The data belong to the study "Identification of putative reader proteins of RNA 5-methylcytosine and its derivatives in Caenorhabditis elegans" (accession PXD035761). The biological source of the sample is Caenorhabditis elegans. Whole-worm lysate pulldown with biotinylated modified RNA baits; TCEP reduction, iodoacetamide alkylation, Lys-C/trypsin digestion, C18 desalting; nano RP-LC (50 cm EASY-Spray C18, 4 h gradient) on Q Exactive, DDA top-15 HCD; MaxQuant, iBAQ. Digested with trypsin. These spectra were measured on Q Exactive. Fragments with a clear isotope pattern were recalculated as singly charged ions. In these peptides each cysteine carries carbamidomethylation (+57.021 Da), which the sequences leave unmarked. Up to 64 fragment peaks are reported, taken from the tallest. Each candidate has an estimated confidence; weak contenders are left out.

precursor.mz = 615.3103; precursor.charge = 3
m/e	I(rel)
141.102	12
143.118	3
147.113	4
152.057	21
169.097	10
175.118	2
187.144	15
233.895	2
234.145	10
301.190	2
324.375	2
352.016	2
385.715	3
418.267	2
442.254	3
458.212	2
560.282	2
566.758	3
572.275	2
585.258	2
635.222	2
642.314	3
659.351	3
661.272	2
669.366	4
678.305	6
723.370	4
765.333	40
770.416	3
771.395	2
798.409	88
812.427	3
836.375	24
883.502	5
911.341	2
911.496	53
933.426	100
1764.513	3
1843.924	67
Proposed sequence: GVQLRDEIPASSNQDSK
Reliability: 99%
Formula: C75H126N24O30 | Matched intensity: 84% | Backbone bonds with an ion: 8 of 16 | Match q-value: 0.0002 | Protein match: MIF4G domain-containing protein (CELE_F59A3.12, P91357) | Protein positions: 247-263 | Protein's organism: Caenorhabditis elegans
Identified fragments: y9+ (933.426), b7+ (798.409), precursor+ (1843.924), b8+ (911.496), y7+ (765.333), y8+ (836.375), int PA-CO (141.102), y2+ (234.145), int PA (169.097), y6+ (678.305), a8+ (883.502), y1+ (147.113), b6+ (669.366), a7+ (770.416), y6-NH3+ (661.272), int PASSNQ (585.258), y9-H2O++ (458.212)